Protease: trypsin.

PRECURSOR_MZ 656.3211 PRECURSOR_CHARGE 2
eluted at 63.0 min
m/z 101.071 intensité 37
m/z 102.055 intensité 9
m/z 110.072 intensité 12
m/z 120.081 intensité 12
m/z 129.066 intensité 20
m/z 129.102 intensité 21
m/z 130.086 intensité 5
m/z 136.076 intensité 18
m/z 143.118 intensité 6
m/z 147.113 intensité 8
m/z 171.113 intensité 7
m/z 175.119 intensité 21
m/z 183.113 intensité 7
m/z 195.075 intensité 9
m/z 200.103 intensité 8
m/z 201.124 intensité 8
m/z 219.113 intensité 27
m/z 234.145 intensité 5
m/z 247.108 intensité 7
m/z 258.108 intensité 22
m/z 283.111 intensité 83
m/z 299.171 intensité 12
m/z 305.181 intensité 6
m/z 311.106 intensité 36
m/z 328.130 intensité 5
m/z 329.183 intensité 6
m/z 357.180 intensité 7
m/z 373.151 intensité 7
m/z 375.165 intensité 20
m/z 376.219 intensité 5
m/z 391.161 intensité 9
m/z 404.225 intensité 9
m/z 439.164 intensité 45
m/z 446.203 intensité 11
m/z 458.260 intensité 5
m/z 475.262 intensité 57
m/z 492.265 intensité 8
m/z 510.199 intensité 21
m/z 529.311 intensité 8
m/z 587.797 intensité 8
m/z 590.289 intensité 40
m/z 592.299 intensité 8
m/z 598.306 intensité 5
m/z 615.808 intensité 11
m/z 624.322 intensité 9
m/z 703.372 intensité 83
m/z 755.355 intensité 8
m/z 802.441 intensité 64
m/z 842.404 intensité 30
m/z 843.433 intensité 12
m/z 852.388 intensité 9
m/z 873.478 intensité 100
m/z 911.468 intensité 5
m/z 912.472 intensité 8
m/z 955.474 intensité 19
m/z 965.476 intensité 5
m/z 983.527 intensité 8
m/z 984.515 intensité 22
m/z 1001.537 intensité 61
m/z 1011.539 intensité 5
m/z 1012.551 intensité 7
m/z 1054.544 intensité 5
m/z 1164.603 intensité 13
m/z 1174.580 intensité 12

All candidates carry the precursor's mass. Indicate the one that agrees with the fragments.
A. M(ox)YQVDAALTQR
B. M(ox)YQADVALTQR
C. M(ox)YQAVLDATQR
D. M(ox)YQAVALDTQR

(C)
The matched b and y ions number 7 for A, 9 for B, 12 for C and 10 for D.

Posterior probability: 0.99
Peak identities:
| m/z | ion |
|---|---|
| 873.478 | y8 |
| 703.372 | y6 |
| 283.111 | a2 |
| 802.441 | y7 |
| 1001.537 | y9 |
| 475.262 | y4 |
| 439.164 | b3 |
| 590.289 | y5 |
| 101.071 | immonium Q |
| 311.106 | b2 |
| 984.515 | y9-NH3 |
| 175.119 | y1 |
| 510.199 | b4 |
| 375.165 | b3-CH4SO |
| 136.076 | immonium Y |
| 1164.603 | y10 |
| 299.171 | internal QAV |
| 446.203 | b4-CH4SO |
| 404.225 | y3 |
| 624.322 | parent-CH4SO++ |
| 492.265 | y9-H2O++ |
| 983.527 | y9-H2O |
| 200.103 | internal QA |
| 171.113 | internal AV |
| 247.108 | b2-CH4SO |
| 143.118 | internal AV-CO |